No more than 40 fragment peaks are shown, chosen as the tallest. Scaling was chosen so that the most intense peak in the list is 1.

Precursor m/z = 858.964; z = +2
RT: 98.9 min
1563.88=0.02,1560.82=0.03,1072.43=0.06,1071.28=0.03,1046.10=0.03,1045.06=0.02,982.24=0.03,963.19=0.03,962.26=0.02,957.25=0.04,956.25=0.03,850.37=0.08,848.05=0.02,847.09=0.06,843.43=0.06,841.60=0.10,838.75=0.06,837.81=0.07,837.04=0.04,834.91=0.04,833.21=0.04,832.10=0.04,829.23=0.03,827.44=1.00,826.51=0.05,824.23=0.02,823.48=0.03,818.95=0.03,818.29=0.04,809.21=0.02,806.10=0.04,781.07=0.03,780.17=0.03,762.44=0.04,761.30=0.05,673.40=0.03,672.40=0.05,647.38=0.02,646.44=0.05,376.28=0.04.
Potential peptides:
#1 (tmt)-TTVDDFFQGTK(tmt)	0.60
Measured neutral mass: 1715.913 Da
Labelled peaks:
376.28: y1
646.44: b4
647.38: b4 isotope
761.30: b5

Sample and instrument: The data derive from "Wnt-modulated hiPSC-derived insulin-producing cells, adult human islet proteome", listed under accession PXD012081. This sample is of Homo sapiens origin. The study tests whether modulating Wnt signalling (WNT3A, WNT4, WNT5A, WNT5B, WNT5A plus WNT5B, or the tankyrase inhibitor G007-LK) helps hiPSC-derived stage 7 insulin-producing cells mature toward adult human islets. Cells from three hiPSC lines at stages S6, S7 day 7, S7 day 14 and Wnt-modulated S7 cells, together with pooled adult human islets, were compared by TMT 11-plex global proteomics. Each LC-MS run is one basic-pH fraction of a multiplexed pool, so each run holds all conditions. Cells and islets lysed, FASP digestion, TMT 11-plex labelling, offline basic pH reversed-phase fractionation into 12 fractions; nanoLC (Accucore C18, 2.5 h gradient) on Orbitrap Fusion with multi-notch SPS-MS3 quantification. Recorded for this sample: run type: fraction series; material: hiPSC-derived pancreatic endocrine cells and adult pancreatic islets (mixed in TMT pool); extract: basic pH reversed-phase peptide fraction. Proteins were proteolysed with trypsin. MS2 spectra: CID, acquired on Orbitrap Fusion. Fragment m/z values are accurate only to about 0.5.